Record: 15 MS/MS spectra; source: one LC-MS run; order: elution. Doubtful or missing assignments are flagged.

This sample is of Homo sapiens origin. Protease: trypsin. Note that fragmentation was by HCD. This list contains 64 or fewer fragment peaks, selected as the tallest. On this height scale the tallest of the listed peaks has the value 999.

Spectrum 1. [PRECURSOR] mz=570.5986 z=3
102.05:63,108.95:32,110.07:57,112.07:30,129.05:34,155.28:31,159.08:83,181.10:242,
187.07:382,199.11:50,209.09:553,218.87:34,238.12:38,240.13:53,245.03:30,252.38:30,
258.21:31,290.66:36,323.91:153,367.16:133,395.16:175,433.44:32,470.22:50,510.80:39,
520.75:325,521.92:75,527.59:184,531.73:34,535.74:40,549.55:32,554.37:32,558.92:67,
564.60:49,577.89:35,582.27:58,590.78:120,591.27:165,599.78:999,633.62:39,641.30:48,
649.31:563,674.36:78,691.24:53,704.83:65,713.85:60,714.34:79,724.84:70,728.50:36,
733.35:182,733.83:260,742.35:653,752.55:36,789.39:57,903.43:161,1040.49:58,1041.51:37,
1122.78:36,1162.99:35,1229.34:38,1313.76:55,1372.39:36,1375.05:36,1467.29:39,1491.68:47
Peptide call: EPGEVGTHNDNQERK
Estimated probability: 0.99
Explained peaks: 102.05 is a1 | 110.07 is H immonium | 159.08 is int. GT | 187.07 is int. GE | 199.11 is a2 | 209.09 is b2-H2O | 395.16 is b4-H2O | 520.75 is y8²⁺ | 527.59 is y14³⁺ | 564.60 is precursor-H2O³⁺ | 590.78 is y10-H2O²⁺ | 591.27 is y10-NH3²⁺ | 599.78 is y10²⁺ | 649.31 is y11²⁺ | 674.36 is y5 | 704.83 is y12-H2O²⁺ | 713.85 is y12²⁺ | 733.35 is y13-H2O²⁺ | 733.83 is y13-NH3²⁺ | 742.35 is y13²⁺ | 789.39 is y6 | 903.43 is y7 | 1040.49 is y8

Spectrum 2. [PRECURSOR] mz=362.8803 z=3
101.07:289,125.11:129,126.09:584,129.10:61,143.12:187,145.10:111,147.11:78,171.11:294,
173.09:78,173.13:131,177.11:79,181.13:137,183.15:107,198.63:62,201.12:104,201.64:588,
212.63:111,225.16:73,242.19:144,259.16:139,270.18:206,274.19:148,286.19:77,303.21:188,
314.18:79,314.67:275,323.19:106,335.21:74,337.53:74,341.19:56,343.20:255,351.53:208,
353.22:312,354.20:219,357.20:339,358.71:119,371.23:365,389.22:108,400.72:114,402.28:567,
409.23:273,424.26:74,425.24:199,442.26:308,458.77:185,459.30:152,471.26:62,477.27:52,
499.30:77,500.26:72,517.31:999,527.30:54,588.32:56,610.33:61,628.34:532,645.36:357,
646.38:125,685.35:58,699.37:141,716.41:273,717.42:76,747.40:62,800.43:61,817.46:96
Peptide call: [+42.0106]-KVTAQDVRK
Estimated probability: 0.99
Explained peaks: 101.07 is Q immonium | 129.10 is y1-H2O | 143.12 is a1 | 145.10 is int. TA-CO | 147.11 is y1 | 171.11 is b1 | 173.09 is int. TA | 173.13 is int. VT-CO | 177.11 is b3-H2O²⁺ | 201.12 is int. VT | 201.64 is y3²⁺ | 212.63 is b4-H2O²⁺ | 242.19 is a2 | 259.16 is y4²⁺ | 270.18 is b2 | 286.19 is y2-NH3 | 303.21 is y2 | 314.18 is y5-H2O²⁺ | 314.67 is y5-NH3²⁺ | 323.19 is y5²⁺ | 353.22 is b3-H2O | 354.20 is b3-NH3 | 357.20 is precursor-NH3³⁺ | 358.71 is y6²⁺ | 371.23 is b3 | 400.72 is y7-NH3²⁺ | 402.28 is y3 | 409.23 is y7²⁺ | 424.26 is b4-H2O | 425.24 is b4-NH3 | 442.26 is b4 | 458.77 is y8²⁺ | 499.30 is y4-H2O | 517.31 is y4 | 628.34 is y5-NH3 | 645.36 is y5 | 685.35 is b6 | 699.37 is y6-NH3 | 716.41 is y6 | 800.43 is y7-NH3 | 817.46 is y7

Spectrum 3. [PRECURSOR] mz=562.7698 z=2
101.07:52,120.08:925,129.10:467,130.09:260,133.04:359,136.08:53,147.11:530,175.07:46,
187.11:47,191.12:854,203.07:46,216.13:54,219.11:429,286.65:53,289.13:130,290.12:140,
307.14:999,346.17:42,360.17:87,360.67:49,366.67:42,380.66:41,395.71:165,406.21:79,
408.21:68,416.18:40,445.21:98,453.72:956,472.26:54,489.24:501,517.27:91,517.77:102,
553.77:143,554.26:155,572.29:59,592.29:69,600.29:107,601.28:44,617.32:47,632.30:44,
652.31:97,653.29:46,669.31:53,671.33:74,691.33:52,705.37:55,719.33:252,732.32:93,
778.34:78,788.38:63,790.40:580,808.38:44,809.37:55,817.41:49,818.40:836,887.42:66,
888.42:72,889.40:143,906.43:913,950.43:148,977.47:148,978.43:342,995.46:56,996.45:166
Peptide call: FAPRC[+57.0215]SVC[+57.0215]K
Estimated probability: 0.99
Explained peaks: 120.08 is F immonium | 129.10 is y1-H2O | 130.09 is y1-NH3 | 133.04 is C(cam) immonium | 147.11 is y1 | 187.11 is int. SV | 191.12 is a2 | 219.11 is b2 | 289.13 is y2-H2O | 290.12 is y2-NH3 | 307.14 is y2 | 360.17 is b6²⁺ | 406.21 is y3 | 445.21 is y7-NH3²⁺ | 453.72 is y7²⁺ | 472.26 is b4 | 489.24 is y8²⁺ | 553.77 is precursor-H2O²⁺ | 554.26 is precursor-NH3²⁺ | 600.29 is int. PRC[+57.0215]SV | 632.30 is b5 | 691.33 is a6 | 719.33 is b6 | 790.40 is a7 | 809.37 is y6 | 818.40 is b7 | 888.42 is y7-H2O | 889.40 is y7-NH3 | 906.43 is y7 | 950.43 is a8 | 977.47 is y8 | 978.43 is b8

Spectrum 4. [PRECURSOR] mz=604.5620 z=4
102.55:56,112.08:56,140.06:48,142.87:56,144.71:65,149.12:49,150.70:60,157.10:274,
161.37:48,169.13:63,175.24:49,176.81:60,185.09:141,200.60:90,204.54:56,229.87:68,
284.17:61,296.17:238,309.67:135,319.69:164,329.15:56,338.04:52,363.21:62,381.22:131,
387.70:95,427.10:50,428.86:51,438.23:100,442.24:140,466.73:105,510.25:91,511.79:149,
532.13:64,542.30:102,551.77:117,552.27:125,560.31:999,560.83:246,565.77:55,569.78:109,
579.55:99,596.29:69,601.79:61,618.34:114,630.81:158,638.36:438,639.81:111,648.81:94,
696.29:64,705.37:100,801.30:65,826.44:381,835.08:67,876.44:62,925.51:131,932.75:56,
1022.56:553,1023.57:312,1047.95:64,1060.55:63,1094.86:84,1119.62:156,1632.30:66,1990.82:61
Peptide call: [+42.0106]-PRPPQSSTGSTASPPVSTPVTGHK
Estimated probability: 0.90
Explained peaks: 112.08 is a1 | 157.10 is int. SP-CO | 185.09 is int. SP | 284.17 is y2 | 296.17 is b2 | 309.67 is b5²⁺ | 319.69 is y6²⁺ | 381.22 is int. SPPV | 387.70 is b7-H2O²⁺ | 438.23 is b8-H2O²⁺ | 442.24 is y4 | 466.73 is b9-H2O²⁺ | 510.25 is b10-H2O²⁺ | 511.79 is y10²⁺ | 560.31 is y11²⁺ | 569.78 is b11²⁺ | 596.29 is b12-H2O²⁺ | 618.34 is b5 | 638.36 is y6 | 639.81 is b13-H2O²⁺ | 648.81 is b13²⁺ | 705.37 is b6 | 826.44 is y8 | 925.51 is y9 | 1022.56 is y10 | 1060.55 is y22²⁺ | 1119.62 is y11

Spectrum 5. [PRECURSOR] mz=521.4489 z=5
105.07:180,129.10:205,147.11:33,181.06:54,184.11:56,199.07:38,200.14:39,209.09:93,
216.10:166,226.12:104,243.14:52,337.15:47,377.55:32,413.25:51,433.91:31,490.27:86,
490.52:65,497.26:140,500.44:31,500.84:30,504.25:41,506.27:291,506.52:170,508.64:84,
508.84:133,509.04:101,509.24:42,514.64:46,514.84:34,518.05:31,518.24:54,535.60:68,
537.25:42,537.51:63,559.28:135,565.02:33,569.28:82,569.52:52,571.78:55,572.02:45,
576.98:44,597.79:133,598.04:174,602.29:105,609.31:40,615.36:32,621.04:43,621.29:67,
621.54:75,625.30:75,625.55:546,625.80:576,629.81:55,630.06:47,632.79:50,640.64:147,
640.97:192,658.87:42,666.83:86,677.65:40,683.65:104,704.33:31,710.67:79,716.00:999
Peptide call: SQNKPEDEADEWARRSSNLQSR
Estimated probability: 0.90
Explained peaks: 199.07 is b2-NH3 | 216.10 is b2 | 243.14 is y4-H2O²⁺ | 497.26 is y12³⁺ | 518.05 is precursor-NH3⁵⁺ | 518.24 is precursor-NH3⁵⁺+i | 535.60 is y13³⁺ | 559.28 is y14³⁺ | 602.29 is y15³⁺ | 640.64 is y16³⁺ | 640.97 is y16³⁺+i | 683.65 is y17³⁺ | 716.00 is y18³⁺

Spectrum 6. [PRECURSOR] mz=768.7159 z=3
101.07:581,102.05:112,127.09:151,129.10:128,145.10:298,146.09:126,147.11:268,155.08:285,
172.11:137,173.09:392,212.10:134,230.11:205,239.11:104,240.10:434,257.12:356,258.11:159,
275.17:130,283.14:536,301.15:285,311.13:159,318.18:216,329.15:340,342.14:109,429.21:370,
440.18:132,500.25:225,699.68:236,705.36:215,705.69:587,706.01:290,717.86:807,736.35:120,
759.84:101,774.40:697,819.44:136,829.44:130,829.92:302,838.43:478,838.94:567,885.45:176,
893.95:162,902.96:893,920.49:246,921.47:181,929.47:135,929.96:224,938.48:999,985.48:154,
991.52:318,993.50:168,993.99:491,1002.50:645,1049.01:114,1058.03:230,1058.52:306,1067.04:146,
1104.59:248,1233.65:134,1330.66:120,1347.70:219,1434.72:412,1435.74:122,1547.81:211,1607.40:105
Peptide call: ATQQAEQLSNELATERSTAQK
Estimated probability: 0.99
Explained peaks: 101.07 is Q immonium | 102.05 is E immonium | 129.10 is y1-H2O | 145.10 is a2 | 147.11 is y1 | 155.08 is b2-H2O | 173.09 is b2 | 212.10 is int. TQ-H2O | 230.11 is int. TQ | 240.10 is int. EQ-H2O | 257.12 is int. QQ | 258.11 is int. EQ | 275.17 is y2 | 283.14 is b3-H2O | 301.15 is b3 | 311.13 is int. QAE-H2O | 329.15 is int. QAE | 429.21 is b4 | 500.25 is b5 | 717.86 is y13²⁺ | 774.40 is y14²⁺ | 819.44 is y7 | 829.44 is y15-H2O²⁺ | 829.92 is y15-NH3²⁺ | 838.43 is y15²⁺ | 838.94 is y15²⁺+i | 893.95 is y16-H2O²⁺ | 902.96 is y16²⁺ | 920.49 is y8 | 929.96 is y17-NH3²⁺ | 938.48 is y17²⁺ | 991.52 is y9 | 993.50 is y18-H2O²⁺ | 993.99 is y18-NH3²⁺ | 1002.50 is y18²⁺ | 1058.03 is y19-NH3²⁺ | 1104.59 is y10 | 1233.65 is y11 | 1330.66 is y12-NH3 | 1347.70 is y12 | 1434.72 is y13 | 1547.81 is y14

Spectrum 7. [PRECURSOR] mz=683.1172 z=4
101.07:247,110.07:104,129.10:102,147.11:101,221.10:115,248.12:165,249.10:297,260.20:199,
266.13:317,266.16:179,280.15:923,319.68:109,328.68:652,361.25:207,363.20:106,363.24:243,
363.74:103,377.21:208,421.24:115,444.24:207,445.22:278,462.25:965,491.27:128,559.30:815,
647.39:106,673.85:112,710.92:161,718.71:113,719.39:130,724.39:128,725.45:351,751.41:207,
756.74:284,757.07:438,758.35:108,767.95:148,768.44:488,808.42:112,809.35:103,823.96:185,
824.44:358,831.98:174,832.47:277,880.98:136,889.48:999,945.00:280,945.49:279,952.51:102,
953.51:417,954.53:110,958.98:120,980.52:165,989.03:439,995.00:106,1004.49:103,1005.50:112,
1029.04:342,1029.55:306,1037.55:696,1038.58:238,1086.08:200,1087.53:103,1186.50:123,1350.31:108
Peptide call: QHPVPPPAQNQN[+0.9840]QVRSPGAPGPLTLK
Estimated probability: 0.65
Other contenders: QHPVPPPAQN[+0.9840]QNQVRSPGAPGPLTLK (confidence 0.15); QHPVPPPAQNQ[+0.9840]NQVRSPGAPGPLTLK (confidence 0.10); QHPVPPPAQNQNQ[+0.9840]VRSPGAPGPLTLK (confidence 0.05)
The fragments leave the site open.
Explained peaks (best match): 101.07 is a1 | 110.07 is H immonium | 129.10 is y1-H2O | 147.11 is y1 | 248.12 is b2-H2O | 249.10 is b2-NH3 | 260.20 is y2 | 266.13 is b2 | 280.15 is b5²⁺ | 319.68 is b6-H2O²⁺ | 328.68 is b6²⁺ | 361.25 is y3 | 363.20 is int. PPPA | 363.24 is y7²⁺ | 377.21 is b7²⁺ | 444.24 is b4-H2O | 445.22 is b4-NH3 | 462.25 is b4 | 559.30 is b5 | 710.92 is y14²⁺ | 724.39 is y21³⁺ | 725.45 is y7 | 756.74 is y22³⁺ | 757.07 is y22³⁺+i | 768.44 is y15²⁺ | 823.96 is y16-NH3²⁺ | 824.44 is b8 | 832.47 is y16²⁺ | 880.98 is y17-NH3²⁺ | 889.48 is y17²⁺ | 945.00 is y18-NH3²⁺ | 952.51 is b9 | 953.51 is y18²⁺ | 958.98 is b18-NH3²⁺ | 980.52 is y19-NH3²⁺ | 989.03 is y19²⁺ | 1029.04 is y20-NH3²⁺ | 1037.55 is y20²⁺ | 1086.08 is y21²⁺

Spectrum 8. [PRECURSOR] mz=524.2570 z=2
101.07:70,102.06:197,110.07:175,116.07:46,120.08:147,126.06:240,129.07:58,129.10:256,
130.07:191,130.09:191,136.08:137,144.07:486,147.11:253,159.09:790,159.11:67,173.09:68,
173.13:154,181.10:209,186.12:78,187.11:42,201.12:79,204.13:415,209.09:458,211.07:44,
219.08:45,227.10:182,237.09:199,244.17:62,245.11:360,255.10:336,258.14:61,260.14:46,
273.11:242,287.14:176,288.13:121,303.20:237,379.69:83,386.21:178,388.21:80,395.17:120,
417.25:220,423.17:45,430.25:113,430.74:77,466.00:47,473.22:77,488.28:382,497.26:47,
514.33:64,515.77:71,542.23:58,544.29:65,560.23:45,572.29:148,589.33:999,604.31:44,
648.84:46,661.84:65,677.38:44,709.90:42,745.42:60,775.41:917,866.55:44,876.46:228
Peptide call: [+42.0106]-ETWTANVGK
Estimated probability: 0.99
Explained peaks: 102.06 is E immonium | 129.10 is y1-H2O | 130.09 is y1-NH3 | 144.07 is a1 | 147.11 is y1 | 159.09 is W immonium | 173.09 is int. TA | 186.12 is y2-H2O | 187.11 is y2-NH3 | 204.13 is y2 | 245.11 is a2 | 255.10 is b2-H2O | 260.14 is int. TW-CO | 273.11 is b2 | 287.14 is int. TAN | 288.13 is int. TW | 303.20 is y3 | 379.69 is y7-NH3²⁺ | 386.21 is int. TANV | 388.21 is y7²⁺ | 417.25 is y4 | 488.28 is y5 | 542.23 is b4-H2O | 560.23 is b4 | 589.33 is y6 | 775.41 is y7 | 876.46 is y8

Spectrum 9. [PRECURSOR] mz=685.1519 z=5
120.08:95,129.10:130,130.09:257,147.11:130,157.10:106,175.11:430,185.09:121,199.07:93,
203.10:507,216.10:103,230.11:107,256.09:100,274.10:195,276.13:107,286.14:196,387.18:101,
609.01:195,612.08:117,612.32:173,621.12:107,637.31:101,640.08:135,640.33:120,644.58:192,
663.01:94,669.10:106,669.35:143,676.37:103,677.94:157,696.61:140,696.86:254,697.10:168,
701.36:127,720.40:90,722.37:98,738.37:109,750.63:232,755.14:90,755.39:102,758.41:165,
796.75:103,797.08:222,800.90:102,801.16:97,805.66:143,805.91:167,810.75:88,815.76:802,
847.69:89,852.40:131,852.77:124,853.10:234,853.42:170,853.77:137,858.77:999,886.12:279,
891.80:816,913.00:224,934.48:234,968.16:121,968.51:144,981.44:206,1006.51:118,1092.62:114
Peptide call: TTTTNTQVEGDDEAAFLERLARREERRQK with an M+1 precursor
Estimated probability: 0.85
Other contenders: another sequence or form (confidence 0.15)
Explained peaks: 120.08 is F immonium | 129.10 is y1-H2O | 130.09 is y1-NH3 | 147.11 is y1 | 175.11 is a2 | 185.09 is b2-H2O | 203.10 is b2 | 216.10 is int. TN | 230.11 is int. TQ | 286.14 is b3-H2O | 387.18 is b4-H2O | 758.41 is y18³⁺ | 796.75 is y19³⁺ | 815.76 is y20³⁺ | 858.77 is y21³⁺ | 891.80 is y22³⁺ | 934.48 is y23³⁺ | 968.16 is y24³⁺

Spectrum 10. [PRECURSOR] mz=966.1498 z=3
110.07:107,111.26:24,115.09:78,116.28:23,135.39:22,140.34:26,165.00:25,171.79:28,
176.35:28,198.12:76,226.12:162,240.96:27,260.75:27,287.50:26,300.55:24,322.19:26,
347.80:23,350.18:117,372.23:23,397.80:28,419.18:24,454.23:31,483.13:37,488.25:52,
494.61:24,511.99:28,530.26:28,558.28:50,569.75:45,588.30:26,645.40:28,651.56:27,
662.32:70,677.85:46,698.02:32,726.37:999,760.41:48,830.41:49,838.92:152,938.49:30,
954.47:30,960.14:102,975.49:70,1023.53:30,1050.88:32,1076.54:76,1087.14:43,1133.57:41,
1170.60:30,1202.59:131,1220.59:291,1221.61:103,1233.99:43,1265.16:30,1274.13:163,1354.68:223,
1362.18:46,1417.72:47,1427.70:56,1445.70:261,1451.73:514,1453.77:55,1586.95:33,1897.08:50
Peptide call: [+42.0106]-LGHPEALSAGTGSPQPPSFTYAQQREK
Estimated probability: 0.90
Explained peaks: 110.07 is H immonium | 198.12 is int. PQ-CO | 226.12 is int. PQ | 322.19 is a3 | 350.18 is b3 | 488.25 is b10²⁺ | 530.26 is int. PPSFT | 558.28 is b12-H2O²⁺ | 677.85 is y11²⁺ | 726.37 is y12²⁺ | 760.41 is b7 | 830.41 is y14-NH3²⁺ | 838.92 is y14²⁺ | 960.14 is precursor-H2O³⁺ | 975.49 is b10 | 1023.53 is y8 | 1076.54 is b11 | 1133.57 is b12 | 1170.60 is y9 | 1202.59 is b13-H2O | 1220.59 is b13 | 1274.13 is y24²⁺ | 1354.68 is y11 | 1362.18 is y26-H2O²⁺ | 1417.72 is a15 | 1427.70 is b15-H2O | 1445.70 is b15 | 1451.73 is y12

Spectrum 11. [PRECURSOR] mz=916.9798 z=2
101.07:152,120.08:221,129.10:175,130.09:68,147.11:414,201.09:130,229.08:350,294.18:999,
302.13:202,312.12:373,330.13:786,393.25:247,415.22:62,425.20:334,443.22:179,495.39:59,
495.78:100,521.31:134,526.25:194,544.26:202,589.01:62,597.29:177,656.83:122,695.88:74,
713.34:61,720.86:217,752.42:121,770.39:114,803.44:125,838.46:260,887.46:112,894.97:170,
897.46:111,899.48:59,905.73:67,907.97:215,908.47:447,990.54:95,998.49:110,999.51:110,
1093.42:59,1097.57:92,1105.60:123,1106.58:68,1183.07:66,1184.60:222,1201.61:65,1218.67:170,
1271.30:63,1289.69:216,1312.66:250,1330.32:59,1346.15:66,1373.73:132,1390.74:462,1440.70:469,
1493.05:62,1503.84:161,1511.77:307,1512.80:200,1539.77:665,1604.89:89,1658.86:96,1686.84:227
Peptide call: [+42.0106]-DATLTALDRGQQQVFK
Estimated probability: 0.99
Explained peaks: 101.07 is Q immonium | 120.08 is F immonium | 129.10 is y1-H2O | 130.09 is y1-NH3 | 147.11 is y1 | 201.09 is a2 | 229.08 is b2 | 294.18 is y2 | 302.13 is a3 | 312.12 is b3-H2O | 330.13 is b3 | 393.25 is y3 | 415.22 is a4 | 425.20 is b4-H2O | 443.22 is b4 | 495.78 is y8²⁺ | 521.31 is y4 | 526.25 is b5-H2O | 544.26 is b5 | 597.29 is b6-H2O | 656.83 is b12²⁺ | 695.88 is y12²⁺ | 720.86 is b13²⁺ | 752.42 is y13²⁺ | 770.39 is b14²⁺ | 838.46 is y15²⁺ | 907.97 is precursor-H2O²⁺ | 908.47 is precursor-NH3²⁺ | 990.54 is y8 | 999.51 is b9 | 1184.60 is b11 | 1218.67 is y10 | 1289.69 is y11 | 1312.66 is b12 | 1373.73 is y12-NH3 | 1390.74 is y12 | 1440.70 is b13 | 1503.84 is y13 | 1511.77 is a14 | 1539.77 is b14 | 1604.89 is y14 | 1686.84 is b15

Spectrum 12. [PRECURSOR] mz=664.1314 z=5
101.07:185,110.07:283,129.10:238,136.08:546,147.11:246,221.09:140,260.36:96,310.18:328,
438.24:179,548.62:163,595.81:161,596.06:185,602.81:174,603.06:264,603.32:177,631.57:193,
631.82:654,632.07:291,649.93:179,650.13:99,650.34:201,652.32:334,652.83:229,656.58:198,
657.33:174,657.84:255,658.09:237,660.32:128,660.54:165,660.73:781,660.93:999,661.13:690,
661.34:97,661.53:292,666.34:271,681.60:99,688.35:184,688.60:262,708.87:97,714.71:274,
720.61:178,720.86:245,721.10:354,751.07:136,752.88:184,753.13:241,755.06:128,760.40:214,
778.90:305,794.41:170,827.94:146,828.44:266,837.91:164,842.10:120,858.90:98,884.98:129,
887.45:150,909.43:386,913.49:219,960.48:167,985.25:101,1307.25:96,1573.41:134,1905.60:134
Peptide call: QREFESRLADALQELRAQHEDQVEQYK
Estimated probability: 0.90
Explained peaks: 101.07 is a1 | 110.07 is H immonium | 129.10 is y1-H2O | 136.08 is Y immonium | 147.11 is y1 | 310.18 is y2 | 438.24 is y3 | 548.62 is y13³⁺ | 652.32 is b11²⁺ | 660.54 is precursor-H2O⁵⁺ | 660.73 is precursor-NH3⁵⁺ | 660.93 is precursor-NH3⁵⁺+i | 661.13 is precursor-NH3⁵⁺+2i | 666.34 is y5 | 708.87 is b12²⁺ | 714.71 is b18³⁺ | 760.40 is b19³⁺ | 794.41 is y6 | 909.43 is y7 | 960.48 is b24³⁺

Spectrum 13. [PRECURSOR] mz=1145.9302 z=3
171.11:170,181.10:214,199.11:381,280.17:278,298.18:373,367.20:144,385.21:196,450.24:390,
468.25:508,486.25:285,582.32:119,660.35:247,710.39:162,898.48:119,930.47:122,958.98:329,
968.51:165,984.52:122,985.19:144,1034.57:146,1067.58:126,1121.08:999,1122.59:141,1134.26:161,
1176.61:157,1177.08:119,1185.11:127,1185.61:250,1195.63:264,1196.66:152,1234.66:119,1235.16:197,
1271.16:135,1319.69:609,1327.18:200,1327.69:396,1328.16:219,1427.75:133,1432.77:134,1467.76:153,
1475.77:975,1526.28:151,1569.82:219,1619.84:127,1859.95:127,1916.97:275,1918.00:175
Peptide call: PTVSTPTVNAVQPGAVGPSNELPGMSGRGAQLFAK
Estimated probability: 0.90
Explained peaks: 171.11 is a2 | 181.10 is b2-H2O | 199.11 is b2 | 280.17 is b3-H2O | 298.18 is b3 | 367.20 is b4-H2O | 385.21 is b4 | 468.25 is b5-H2O | 486.25 is b5 | 660.35 is y13²⁺ | 930.47 is y18²⁺ | 958.98 is y19²⁺ | 968.51 is b10 | 1034.57 is y10 | 1067.58 is b11 | 1121.08 is y23²⁺ | 1176.61 is y24-NH3²⁺ | 1185.11 is y24²⁺ | 1185.61 is y24²⁺+i | 1195.63 is b12 | 1234.66 is y25²⁺ | 1235.16 is y25²⁺+i | 1319.69 is y13 | 1327.18 is y27²⁺ | 1327.69 is y27²⁺+i | 1432.77 is y14 | 1475.77 is y30²⁺ | 1526.28 is y31²⁺ | 1569.82 is y32²⁺ | 1859.95 is y18 | 1916.97 is y19

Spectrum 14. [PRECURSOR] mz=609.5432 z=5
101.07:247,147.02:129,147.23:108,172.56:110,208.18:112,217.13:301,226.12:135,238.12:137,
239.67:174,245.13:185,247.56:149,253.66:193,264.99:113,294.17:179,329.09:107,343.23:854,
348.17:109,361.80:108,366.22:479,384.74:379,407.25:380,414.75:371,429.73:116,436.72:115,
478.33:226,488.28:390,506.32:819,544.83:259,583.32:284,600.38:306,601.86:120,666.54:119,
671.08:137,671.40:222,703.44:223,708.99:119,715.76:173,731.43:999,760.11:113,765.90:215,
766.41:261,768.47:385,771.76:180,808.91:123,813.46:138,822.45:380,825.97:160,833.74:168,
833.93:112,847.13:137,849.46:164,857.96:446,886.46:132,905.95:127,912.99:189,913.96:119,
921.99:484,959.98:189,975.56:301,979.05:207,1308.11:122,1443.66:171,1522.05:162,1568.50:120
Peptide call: RHLVPGAPFLLQALVREM[+15.9949]SGSPASGIPVK
Estimated probability: 0.99
Explained peaks: 101.07 is Q immonium | 217.13 is int. PF-CO | 226.12 is int. PGA | 245.13 is int. PF | 253.66 is b4²⁺ | 294.17 is b2 | 343.23 is y3 | 366.22 is b7²⁺ | 384.74 is y8²⁺ | 407.25 is b3 | 414.75 is b8²⁺ | 488.28 is b9²⁺ | 506.32 is b4 | 544.83 is b10²⁺ | 583.32 is int. PGAPFL | 600.38 is y6 | 731.43 is b7 | 765.90 is y15²⁺ | 768.47 is y8 | 771.76 is y22³⁺ | 822.45 is y16²⁺ | 857.96 is y17²⁺ | 912.99 is y18-H2O²⁺ | 921.99 is y18²⁺ | 975.56 is b9

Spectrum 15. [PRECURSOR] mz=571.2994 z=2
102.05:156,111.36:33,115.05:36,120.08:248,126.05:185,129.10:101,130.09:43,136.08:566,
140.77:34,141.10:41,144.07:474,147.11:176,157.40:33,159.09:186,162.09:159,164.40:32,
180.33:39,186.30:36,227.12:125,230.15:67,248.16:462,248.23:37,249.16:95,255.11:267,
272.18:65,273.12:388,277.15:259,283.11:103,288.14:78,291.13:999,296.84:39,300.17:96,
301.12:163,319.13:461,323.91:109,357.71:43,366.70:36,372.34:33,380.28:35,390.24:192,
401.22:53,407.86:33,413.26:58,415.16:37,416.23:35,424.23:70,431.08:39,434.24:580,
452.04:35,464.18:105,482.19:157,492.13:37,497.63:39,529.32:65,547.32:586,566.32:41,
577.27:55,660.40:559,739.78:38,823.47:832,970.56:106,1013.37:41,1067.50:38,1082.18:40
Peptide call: [+42.0106]-EFYILWTK
Estimated probability: 0.99
Explained peaks: 102.05 is E immonium | 120.08 is F immonium | 129.10 is y1-H2O | 130.09 is y1-NH3 | 136.08 is Y immonium | 144.07 is a1 | 147.11 is y1 | 159.09 is W immonium | 230.15 is y2-H2O | 248.16 is y2 | 249.16 is int. YI-CO | 272.18 is int. LW-CO | 277.15 is int. YI | 288.14 is int. WT | 291.13 is a2 | 300.17 is int. LW | 301.12 is b2-H2O | 319.13 is b2 | 390.24 is int. YIL | 401.22 is int. LWT | 413.26 is int. ILW | 416.23 is y3-H2O | 424.23 is int. FYI | 434.24 is y3 | 464.18 is b3-H2O | 482.19 is b3 | 529.32 is y4-H2O | 547.32 is y4 | 577.27 is b4-H2O | 660.40 is y5 | 823.47 is y6